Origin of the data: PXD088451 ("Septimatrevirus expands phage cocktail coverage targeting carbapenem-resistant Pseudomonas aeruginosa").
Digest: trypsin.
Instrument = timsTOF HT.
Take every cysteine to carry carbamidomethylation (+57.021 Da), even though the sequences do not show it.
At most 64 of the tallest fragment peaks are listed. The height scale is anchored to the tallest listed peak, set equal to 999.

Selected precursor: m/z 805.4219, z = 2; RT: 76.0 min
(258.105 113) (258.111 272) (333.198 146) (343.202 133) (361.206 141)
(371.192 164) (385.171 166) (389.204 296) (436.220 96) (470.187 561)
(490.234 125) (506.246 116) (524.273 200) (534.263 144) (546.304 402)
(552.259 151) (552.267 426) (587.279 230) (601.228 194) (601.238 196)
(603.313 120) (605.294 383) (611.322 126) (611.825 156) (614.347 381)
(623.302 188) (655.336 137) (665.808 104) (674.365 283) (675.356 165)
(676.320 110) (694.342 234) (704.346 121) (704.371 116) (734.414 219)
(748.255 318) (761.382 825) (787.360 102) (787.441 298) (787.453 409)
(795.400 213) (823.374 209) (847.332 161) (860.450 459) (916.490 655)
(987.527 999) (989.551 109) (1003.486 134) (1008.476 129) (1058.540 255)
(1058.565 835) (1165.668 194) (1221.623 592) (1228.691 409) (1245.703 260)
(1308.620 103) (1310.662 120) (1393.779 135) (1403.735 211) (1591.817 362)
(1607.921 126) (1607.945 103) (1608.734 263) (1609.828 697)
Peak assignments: {"y2 +WK": 333.198, "y4 +NV": 546.304, "y5 +Q": 674.365, "y6 +L": 787.441, "y7 +E": 916.490, "y8 +A": 987.527, "y9 +A": 1058.565, "y10 +Y": 1221.623, "y10^2": 611.322, "b4": 389.204, "b5 +Y": 552.267, "b6 +A": 623.302, "b7 +A": 694.342, "b8 +E": 823.374, "y12-H2O": 1403.735, "b3-H2O": 258.111, "b4-H2O": 371.192, "b5-H2O": 534.263, "b6-H2O": 605.294, "a4": 361.206, "a5": 524.273, "precursor": 1609.828, "y10^2 isotope": 611.825}
Peptide matches:
1. TSSLYAAELQNVWK (very high, 99%)
Mods: none | Cleavage: one end was not made by the enzyme | Stretches of unproven order: T1-L4, N11-V12, W13-K14